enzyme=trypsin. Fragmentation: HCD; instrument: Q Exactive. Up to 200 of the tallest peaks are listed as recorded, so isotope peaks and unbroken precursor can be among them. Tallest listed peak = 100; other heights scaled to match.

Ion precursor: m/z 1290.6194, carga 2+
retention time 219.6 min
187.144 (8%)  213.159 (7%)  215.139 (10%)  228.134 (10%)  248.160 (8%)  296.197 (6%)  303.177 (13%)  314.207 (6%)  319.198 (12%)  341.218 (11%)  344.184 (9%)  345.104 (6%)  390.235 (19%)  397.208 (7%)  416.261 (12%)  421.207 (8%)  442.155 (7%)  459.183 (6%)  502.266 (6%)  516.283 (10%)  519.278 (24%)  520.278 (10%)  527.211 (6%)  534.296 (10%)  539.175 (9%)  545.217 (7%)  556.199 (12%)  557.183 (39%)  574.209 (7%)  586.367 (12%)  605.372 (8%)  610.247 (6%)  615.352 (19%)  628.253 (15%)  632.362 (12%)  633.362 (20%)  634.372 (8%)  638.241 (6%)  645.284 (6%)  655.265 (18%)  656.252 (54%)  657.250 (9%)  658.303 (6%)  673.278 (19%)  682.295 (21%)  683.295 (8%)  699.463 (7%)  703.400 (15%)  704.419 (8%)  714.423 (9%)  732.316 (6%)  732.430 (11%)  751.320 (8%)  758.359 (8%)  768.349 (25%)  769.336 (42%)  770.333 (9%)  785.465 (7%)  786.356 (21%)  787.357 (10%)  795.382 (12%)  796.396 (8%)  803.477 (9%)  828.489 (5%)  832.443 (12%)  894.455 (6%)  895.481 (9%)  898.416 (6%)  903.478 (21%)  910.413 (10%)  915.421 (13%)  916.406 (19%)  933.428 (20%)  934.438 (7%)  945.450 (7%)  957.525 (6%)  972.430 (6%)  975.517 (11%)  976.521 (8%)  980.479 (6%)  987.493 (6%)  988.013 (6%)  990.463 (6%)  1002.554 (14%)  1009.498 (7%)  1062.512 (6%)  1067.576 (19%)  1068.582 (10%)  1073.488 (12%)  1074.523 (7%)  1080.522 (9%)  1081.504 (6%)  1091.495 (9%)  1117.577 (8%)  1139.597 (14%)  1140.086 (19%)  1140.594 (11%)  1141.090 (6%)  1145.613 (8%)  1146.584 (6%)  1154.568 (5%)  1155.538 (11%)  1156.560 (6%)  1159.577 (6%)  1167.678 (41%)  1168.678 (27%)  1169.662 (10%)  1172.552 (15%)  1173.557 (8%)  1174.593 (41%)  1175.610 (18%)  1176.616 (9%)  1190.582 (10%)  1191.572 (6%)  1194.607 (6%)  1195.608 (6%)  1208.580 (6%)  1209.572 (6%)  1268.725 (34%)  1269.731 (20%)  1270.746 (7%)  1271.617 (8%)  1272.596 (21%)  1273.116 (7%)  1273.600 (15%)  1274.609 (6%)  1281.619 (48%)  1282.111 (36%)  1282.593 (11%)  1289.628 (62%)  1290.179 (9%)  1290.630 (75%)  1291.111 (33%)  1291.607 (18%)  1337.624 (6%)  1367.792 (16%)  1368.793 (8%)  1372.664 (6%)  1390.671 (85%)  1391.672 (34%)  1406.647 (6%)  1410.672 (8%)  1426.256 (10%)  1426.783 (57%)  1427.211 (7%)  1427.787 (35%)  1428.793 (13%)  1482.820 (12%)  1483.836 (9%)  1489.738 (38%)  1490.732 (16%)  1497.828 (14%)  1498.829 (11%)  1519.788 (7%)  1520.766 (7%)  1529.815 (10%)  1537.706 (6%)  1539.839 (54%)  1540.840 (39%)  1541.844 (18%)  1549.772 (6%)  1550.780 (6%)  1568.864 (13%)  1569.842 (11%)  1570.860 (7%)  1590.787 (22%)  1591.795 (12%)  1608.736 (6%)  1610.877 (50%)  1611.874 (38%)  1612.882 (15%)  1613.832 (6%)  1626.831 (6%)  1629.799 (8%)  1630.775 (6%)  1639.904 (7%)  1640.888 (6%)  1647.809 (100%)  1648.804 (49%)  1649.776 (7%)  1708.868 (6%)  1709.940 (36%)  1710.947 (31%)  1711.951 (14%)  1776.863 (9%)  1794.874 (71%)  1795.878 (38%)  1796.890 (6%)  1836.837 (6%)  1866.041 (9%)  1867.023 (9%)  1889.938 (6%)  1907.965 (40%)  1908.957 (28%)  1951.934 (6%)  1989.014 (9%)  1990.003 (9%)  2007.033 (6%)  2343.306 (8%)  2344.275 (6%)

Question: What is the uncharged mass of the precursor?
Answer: 2579.224 Da, from (m/z − 1.00728) × 2.

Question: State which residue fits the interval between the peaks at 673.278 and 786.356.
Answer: The residue mass of leucine or isoleucine (L/I) is 113.084, which matches the gap of 113.078.

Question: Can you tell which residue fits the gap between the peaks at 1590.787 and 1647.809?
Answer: The gap equals 57.022 and corresponds to glycine (G), which has a residue mass of 57.021.

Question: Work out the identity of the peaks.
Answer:
* 248.160 = y2
* 319.198 = y3
* 390.235 = y4
* 519.278 = y5
* 632.362 = y6
* 703.400 = y7
* 832.443 = y8
* 903.478 = y9
* 1002.554 = y10
* 1117.577 = y11
* 1174.593 = y12
* 1390.671 = y14
* 1489.738 = y15
* 1590.787 = y16
* 1647.809 = y17
* 1794.874 = y18
* 1907.965 = y19
* 2007.033 = y20
* 459.183 = b5
* 574.209 = b6
* 673.278 = b7
* 786.356 = b8
* 933.428 = b9
* 1091.495 = b11
* 1406.647 = b14
* 1271.617 = y13-H2O
* 1272.596 = y13-NH3
* 1372.664 = y14-H2O
* 1629.799 = y17-H2O
* 1630.775 = y17-NH3
* 1776.863 = y18-H2O
* 1889.938 = y19-H2O
* 1989.014 = y20-H2O
* 442.155 = b5-NH3
* 556.199 = b6-H2O
* 557.183 = b6-NH3
* 655.265 = b7-H2O
* 656.252 = b7-NH3
* 768.349 = b8-H2O
* 769.336 = b8-NH3
* 915.421 = b9-H2O
* 916.406 = b9-NH3
* 1073.488 = b11-H2O
* 1172.552 = b12-H2O
* 645.284 = a7
* 1281.619 = prec-H2O^2+
* 213.159 = internal VL
* 345.104 = internal GGDD
* 520.278 = y5 isotope
* 657.250 = b7-NH3 isotope
* 770.333 = b8-NH3 isotope
* 787.357 = b8 isotope
* 934.438 = b9 isotope
* 1173.557 = b12-H2O isotope
* 1273.600 = y13-NH3 isotope
* 1274.609 = y13-NH3 2nd isotope
* 1282.111 = prec-H2O^2+ isotope
* 1391.672 = y14 isotope
* 1490.732 = y15 isotope
* 1591.795 = y16 isotope
* 1648.804 = y17 isotope
* 1795.878 = y18 isotope
* 1796.890 = y18 2nd isotope
* 1908.957 = y19 isotope
* 1990.003 = y20-H2O isotope

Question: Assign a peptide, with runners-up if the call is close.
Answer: QTGGDDVLFGTVTN[Deamidated]GDVAEAIEAATK
Confidence: 0.98